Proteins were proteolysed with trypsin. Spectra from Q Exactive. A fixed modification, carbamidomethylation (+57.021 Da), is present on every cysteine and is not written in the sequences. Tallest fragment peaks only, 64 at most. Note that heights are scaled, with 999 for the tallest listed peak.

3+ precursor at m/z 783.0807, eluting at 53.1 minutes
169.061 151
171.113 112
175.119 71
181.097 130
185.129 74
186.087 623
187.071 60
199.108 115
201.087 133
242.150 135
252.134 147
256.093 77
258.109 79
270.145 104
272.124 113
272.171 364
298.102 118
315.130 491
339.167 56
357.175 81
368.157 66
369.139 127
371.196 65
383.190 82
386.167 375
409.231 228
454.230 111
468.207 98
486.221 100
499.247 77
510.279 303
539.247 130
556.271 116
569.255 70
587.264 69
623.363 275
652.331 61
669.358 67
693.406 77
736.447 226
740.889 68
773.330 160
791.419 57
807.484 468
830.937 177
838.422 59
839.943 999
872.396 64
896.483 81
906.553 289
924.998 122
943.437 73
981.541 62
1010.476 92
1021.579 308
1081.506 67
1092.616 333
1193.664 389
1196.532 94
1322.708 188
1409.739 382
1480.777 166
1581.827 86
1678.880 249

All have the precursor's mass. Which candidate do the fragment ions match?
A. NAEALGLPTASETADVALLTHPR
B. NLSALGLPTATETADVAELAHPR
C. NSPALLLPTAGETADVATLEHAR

Choose A, NAEALGLPTASETADVALLTHPR.

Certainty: secure, 99%
Assigned peaks: 839.943 -> y16++, 186.087 -> b2, 315.130 -> b3, 807.484 -> y7, 1193.664 -> y11, 1409.739 -> y13, 386.167 -> b4, 272.171 -> y2, 1092.616 -> y10, 1021.579 -> y9, 510.279 -> y4, 906.553 -> y8, 623.363 -> y5, 1678.880 -> y16, 409.231 -> y3, 736.447 -> y6, 1322.708 -> y12, 830.937 -> y16-H2O++, 1480.777 -> y14, 169.061 -> b2-NH3, 252.134 -> internal PTA-H2O, 242.150 -> internal ALG, 201.087 -> internal AE, 181.097 -> internal PT-H2O, 539.247 -> b6-NH3, 369.139 -> b4-NH3, 924.998 -> y18++, 298.102 -> b3-NH3, 556.271 -> b6, 199.108 -> internal PT, 272.124 -> internal AEA, 171.113 -> internal LG, 270.145 -> internal PTA, 1581.827 -> y15, 896.483 -> y17++, 357.175 -> internal PTAS, 499.247 -> b5, 185.129 -> internal AL, 175.119 -> y1, 587.264 -> internal PTASET, 740.889 -> y14++, 669.358 -> b7, 368.157 -> b4-H2O, 981.541 -> y19++, 652.331 -> b7-NH3, 791.419 -> y15++
Probably co-isolated: DAALDAGDFAAATAMR [z=2] - 187.071 -> b2, 258.109 -> b3, 371.196 -> b4, 486.221 -> b5, 838.422 -> y8, 1010.476 -> y10, 1081.506 -> y11, 1196.532 -> y12